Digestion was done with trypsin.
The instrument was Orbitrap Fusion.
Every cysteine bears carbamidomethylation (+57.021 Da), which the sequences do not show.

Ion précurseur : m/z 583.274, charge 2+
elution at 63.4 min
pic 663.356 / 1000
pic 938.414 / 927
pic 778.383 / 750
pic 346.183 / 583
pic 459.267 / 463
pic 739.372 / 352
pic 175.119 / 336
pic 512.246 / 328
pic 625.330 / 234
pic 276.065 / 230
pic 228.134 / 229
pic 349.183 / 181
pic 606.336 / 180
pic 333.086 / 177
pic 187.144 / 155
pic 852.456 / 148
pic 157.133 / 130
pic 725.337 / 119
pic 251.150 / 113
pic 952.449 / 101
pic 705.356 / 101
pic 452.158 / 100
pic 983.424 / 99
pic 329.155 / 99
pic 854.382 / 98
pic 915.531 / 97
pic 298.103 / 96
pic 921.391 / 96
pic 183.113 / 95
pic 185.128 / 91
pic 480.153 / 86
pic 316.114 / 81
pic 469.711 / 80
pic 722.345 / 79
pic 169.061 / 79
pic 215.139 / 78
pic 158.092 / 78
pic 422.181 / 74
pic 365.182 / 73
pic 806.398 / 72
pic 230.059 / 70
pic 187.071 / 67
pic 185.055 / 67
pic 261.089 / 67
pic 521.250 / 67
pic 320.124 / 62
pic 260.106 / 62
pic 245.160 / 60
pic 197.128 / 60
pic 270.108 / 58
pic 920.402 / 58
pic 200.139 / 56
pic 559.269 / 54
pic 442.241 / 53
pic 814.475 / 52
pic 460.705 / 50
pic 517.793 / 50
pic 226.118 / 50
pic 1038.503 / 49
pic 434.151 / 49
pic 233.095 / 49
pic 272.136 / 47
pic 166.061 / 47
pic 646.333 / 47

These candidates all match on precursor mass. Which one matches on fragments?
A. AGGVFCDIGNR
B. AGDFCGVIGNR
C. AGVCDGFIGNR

C = AGVCDGFIGNR. Matched b and y fragment ions: 3 for A, 3 for B and 9 for C.

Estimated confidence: confident
Peak identities: 175.12 -> y1 +R | 346.18 -> y3 +GN | 459.27 -> y4 +I | 606.34 -> y5 +F | 663.36 -> y6 +G | 778.38 -> y7 +D | 938.41 -> y8 +C | 469.71 -> y8 2+ | 228.13 -> b3 +AGV | 158.09 -> y1-NH3 | 272.14 -> y2-NH3 | 329.16 -> y3-NH3 | 442.24 -> y4-NH3 | 646.33 -> y6-NH3 | 920.40 -> y8-H2O | 921.39 -> y8-NH3 | 460.71 -> y8-H2O 2+ | 200.14 -> a3 | 260.11 -> internal-VC | 276.07 -> internal-CD | 320.12 -> internal-DGF | 333.09 -> internal-CDG | 480.15 -> internal-CDGF